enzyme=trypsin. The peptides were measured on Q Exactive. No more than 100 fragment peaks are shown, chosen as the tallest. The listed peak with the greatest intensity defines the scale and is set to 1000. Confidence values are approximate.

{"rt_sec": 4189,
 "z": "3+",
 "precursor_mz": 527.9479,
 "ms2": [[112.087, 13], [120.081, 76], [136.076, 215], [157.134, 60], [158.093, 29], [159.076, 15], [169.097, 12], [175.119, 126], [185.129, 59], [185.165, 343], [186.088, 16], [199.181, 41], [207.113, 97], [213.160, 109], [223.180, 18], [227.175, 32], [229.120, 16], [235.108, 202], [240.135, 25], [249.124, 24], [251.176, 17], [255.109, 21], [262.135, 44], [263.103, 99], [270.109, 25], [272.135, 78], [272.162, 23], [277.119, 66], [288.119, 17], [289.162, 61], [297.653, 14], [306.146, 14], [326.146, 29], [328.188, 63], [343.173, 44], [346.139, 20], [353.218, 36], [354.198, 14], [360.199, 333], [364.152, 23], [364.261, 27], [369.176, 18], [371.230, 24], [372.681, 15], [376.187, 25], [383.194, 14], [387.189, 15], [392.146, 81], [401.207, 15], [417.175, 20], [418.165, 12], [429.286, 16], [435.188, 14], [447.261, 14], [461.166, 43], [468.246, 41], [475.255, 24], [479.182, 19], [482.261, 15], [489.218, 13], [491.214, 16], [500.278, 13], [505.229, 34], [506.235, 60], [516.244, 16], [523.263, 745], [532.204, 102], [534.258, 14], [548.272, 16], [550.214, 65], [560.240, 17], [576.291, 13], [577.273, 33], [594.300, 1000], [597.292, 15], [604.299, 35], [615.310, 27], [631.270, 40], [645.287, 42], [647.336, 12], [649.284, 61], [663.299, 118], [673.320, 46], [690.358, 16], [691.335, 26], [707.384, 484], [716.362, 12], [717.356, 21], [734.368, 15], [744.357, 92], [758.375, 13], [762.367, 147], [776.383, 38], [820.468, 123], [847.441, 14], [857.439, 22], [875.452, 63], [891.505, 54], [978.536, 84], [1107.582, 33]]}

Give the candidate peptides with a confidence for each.
VIDFESALLAYANR [99%]

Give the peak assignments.
175.119,y1
289.162,y2
360.199,y3
523.263,y4
262.135,y4^2
594.300,y5
297.653,y5^2
707.384,y6
354.198,y6^2
820.468,y7
891.505,y8
978.536,y9
1107.582,y10
213.160,b2
328.188,b3
475.255,b4
604.299,b5
691.335,b6
762.367,b7
875.452,b8
158.093,y1-NH3
272.135,y2-NH3
343.173,y3-NH3
506.235,y4-NH3
577.273,y5-NH3
690.358,y6-NH3
673.320,b6-H2O
744.357,b7-H2O
857.439,b8-H2O
185.165,a2
447.261,a4
734.368,a7
157.134,int AL-CO
159.076,int SA
185.129,int AL
186.088,int AN
199.181,int LL-CO
207.113,int AY-CO
227.175,int LL
229.120,int ID
235.108,int AY
249.124,int FE-CO
263.103,int DF
270.109,int ESA-H2O
272.162,int SAL
277.119,int FE
288.119,int ESA
306.146,int AYA
346.139,int FES-H2O
364.152,int FES
376.187,int IDF
392.146,int DFE
401.207,int ESAL
435.188,int FESA
479.182,int DFES
505.229,int IDFE
112.087,imm. R-NH3
120.081,imm. F
136.076,imm. Y

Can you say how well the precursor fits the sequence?
That is an error of +1.3 ppm, since the calculated m/z is 527.9472.

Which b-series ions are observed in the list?
b2, b3, b4, b5, b6, b7 and b8.

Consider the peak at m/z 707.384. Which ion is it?
m/z 707.384 is due to y6, that is, the last 6 residues (LAYANR), charge 1+.

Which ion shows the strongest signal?
That's y5 at m/z 594.300, in other words the last 5 residues (AYANR), charge 1+.